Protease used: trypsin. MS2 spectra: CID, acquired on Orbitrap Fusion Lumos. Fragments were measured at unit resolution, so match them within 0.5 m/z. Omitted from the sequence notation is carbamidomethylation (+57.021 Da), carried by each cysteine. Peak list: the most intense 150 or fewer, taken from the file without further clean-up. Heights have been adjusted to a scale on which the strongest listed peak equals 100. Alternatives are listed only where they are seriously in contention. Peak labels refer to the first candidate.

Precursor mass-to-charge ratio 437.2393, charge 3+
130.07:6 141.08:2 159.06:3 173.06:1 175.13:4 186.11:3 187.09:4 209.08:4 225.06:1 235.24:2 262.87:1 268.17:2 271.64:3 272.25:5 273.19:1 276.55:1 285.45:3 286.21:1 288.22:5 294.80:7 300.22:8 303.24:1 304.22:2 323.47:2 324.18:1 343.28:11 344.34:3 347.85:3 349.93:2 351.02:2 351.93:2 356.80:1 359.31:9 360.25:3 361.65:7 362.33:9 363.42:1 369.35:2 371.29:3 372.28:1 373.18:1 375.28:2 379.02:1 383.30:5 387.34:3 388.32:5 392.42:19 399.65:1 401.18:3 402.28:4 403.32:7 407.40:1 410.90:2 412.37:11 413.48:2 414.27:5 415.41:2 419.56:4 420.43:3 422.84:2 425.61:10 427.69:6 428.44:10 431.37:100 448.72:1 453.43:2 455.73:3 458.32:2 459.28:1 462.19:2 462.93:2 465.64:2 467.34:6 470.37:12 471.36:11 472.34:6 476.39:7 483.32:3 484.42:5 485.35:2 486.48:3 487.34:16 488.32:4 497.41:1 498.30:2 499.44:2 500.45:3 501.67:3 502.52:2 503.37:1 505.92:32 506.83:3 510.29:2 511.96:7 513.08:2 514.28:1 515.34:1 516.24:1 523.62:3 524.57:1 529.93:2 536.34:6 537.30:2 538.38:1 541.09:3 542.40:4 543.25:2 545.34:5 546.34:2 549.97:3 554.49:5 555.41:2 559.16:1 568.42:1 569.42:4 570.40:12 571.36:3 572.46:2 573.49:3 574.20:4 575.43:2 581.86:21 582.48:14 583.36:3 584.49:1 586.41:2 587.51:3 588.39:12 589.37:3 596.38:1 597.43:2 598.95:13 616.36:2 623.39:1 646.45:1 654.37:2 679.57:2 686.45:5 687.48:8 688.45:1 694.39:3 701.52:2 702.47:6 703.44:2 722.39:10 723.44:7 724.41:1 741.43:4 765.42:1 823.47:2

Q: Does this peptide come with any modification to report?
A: No.

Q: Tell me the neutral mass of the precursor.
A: 1308.696 Da, obtained as 3 × (m/z − 1.00728).

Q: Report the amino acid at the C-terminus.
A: Arginine [R].

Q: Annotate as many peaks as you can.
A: {"175.13": "y1 +R", "288.22": "y2 +I", "359.31": "y3 +A", "487.34": "y4 +Q", "588.39": "y5 +T", "209.08": "b2 +AH", "536.34": "b5 +LDV", "722.39": "b6 +W", "412.37": "b7²⁺ +T", "470.37": "y4-NH3", "570.40": "y5-H2O", "428.44": "y7-H2O²⁺", "431.37": "precursor-H2O³⁺", "159.06": "immonium W", "360.25": "y3 isotope", "488.32": "y4 isotope", "537.30": "b5 isotope", "571.36": "y5-H2O isotope", "589.37": "y5 isotope"}

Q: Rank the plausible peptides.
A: AHLDVWTQAIR
Posterior probability: 99%
Alternatives: n/a

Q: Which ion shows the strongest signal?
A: m/z 431.37, ion precursor-H2O³⁺, the whole peptide after loss of water.

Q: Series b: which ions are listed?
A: b2, b5, b6 and b7.